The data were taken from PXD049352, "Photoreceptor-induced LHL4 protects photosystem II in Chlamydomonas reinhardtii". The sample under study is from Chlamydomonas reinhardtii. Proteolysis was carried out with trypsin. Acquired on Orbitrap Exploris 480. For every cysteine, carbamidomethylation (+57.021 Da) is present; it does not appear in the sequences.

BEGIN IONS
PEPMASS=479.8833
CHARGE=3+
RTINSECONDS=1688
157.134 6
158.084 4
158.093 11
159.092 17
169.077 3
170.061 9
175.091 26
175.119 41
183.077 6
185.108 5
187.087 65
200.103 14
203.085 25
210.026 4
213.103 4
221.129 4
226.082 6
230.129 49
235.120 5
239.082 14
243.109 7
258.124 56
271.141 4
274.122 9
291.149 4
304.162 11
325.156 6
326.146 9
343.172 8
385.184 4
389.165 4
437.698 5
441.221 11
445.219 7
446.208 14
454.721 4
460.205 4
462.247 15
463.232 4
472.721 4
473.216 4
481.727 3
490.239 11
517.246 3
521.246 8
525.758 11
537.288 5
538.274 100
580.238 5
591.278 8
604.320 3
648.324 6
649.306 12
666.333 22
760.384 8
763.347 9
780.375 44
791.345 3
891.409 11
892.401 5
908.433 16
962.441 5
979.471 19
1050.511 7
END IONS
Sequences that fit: {"AWM[Oxidation]AAQD[Dehydrated]QPHER": "very likely"}
Modified residues: oxidation on M3 and dehydration on D7
Chemical formula: C61H88N20O19S
Taxon: Chlamydomonas reinhardtii
Order not fixed by the main ion series: A1-W2
Peak annotations:
- y1-NH3, 158.09
- immonium W, 159.09
- y1, 175.12
- internal-AQ, 200.10
- internal-QD[Dehydrated], 226.08
- a2, 230.13
- internal-PH, 235.12
- b2, 258.12
- internal-AAQ, 271.14
- y2, 304.16
- y5-NH3++, 325.16
- y7-NH3++, 437.70
- y3, 441.22
- y7++, 446.21
- y8-H2O++, 472.72
- y8-NH3++, 473.22
- y8++, 481.73
- y9++, 517.25
- y4-NH3, 521.25
- y4, 538.27
- y5-H2O, 648.32
- y5-NH3, 649.31
- y5, 666.33
- y6, 763.35
- y7, 891.41
- y8, 962.44